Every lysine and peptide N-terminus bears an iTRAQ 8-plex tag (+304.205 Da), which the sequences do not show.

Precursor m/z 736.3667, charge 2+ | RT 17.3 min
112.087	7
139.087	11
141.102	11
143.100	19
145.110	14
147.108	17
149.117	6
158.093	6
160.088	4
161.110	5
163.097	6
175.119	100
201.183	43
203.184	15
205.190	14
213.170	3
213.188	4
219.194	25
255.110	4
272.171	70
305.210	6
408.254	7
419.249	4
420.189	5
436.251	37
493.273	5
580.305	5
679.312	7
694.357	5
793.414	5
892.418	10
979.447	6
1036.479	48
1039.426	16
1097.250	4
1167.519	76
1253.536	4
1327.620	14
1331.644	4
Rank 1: MGSGGVGGQFDR (prob. 0.99)
Calculated monoisotopic mass: 1470.7192 Da | Error: -0.3 ppm | Intensity explained: 39% | Protein: Heterogeneous nuclear ribonucleoprotein M (A0A3Q1FUW1) | Measured neutral mass: 1470.719 Da | Order not shown by the fragments: G7-D11
What each peak is: 112.087 [imm(R-NH3)]; 158.093 [y1-NH3]; 175.119 [y1]; 305.210 [intact tag]; 408.254 [a1]; 420.189 [y3-NH3]; 436.251 [b1]; 493.273 [b2]; 580.305 [b3]; 679.312 [y6]; 694.357 [b5]; 793.414 [b6]; 892.418 [y9]; 979.447 [y10]; 1036.479 [y11]

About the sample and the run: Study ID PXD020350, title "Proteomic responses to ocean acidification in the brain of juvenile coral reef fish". Taxon: Acanthochromis polyacanthus. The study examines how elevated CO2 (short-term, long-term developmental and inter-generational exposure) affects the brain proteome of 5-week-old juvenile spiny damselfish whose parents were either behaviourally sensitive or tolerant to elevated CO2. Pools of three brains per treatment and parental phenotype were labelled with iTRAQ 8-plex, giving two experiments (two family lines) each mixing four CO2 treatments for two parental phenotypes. Digestion protease: trypsin. Note that the instrument was Q Exactive HF.